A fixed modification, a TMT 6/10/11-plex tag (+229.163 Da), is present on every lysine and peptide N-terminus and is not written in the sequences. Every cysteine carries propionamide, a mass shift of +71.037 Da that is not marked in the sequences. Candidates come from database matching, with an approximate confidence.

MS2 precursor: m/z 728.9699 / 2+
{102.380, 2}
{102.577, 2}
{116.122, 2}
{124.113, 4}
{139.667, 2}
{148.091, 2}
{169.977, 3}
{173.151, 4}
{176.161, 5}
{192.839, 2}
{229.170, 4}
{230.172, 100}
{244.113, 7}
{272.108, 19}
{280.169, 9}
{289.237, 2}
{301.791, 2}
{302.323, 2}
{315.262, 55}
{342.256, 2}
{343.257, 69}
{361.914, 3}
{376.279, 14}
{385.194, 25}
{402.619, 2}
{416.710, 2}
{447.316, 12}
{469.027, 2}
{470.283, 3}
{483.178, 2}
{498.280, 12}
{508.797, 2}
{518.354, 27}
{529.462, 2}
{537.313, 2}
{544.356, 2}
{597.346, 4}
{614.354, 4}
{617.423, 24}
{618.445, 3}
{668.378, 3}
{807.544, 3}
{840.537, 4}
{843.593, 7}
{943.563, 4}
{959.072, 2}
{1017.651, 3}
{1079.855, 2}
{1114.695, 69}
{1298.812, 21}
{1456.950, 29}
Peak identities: [(230.172, "cleaved tag"), (244.113, "PC-28 internal"), (272.108, "PC internal"), (315.262, "a(1)"), (343.257, "b(1)"), (376.279, "y(1)"), (385.194, "PCL internal"), (447.316, "y(2)"), (498.280, "PCLI internal"), (518.354, "y(3)"), (597.346, "PCLIV internal"), (614.354, "b(3)"), (617.423, "y(4)"), (843.593, "y(6)"), (1114.695, "y(8)"), (1456.950, "parent")]
Possible identities:
- IPCLIVAAK, 0.99
Formula: C62[13C]8H123N13[15N]2O15S
Share of listed intensity explained: 80%
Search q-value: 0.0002
From protein: Mitochondrial Rho GTPase 1 (Rhot1, Q8BG51)
Stretches of unproven order: P2-C3

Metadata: The biological material was derived from Mus musculus. The study asks how loss of fatty acid 2-hydroxylase (FA2H), the cause of spastic paraplegia 35, changes the protein make-up of central nervous system myelin. Brain myelin from wild-type and FA2H knockout mice aged 6, 13 and 17 months was compared by TMT-labelled quantitative proteomics. Myelin purified from brain by sucrose gradient; acetone precipitation, DTT reduction, acrylamide alkylation, trypsin digestion, TMTsixplex labelling, OFFGEL fractionation (12 fractions), StageTip desalting; Easy-nLC C18 60 min gradient, Orbitrap Velos HCD top10. The sample: material: brain myelin; mixed conditions: wild type and FA2H knockout at 6, 13 and 17 months. The protein sample was treated with trypsin for digestion. What were the spectra measured on? LTQ Orbitrap Velos. Peaks come from MaxQuant's processed lists, in which most multiply charged fragments are given as 1+.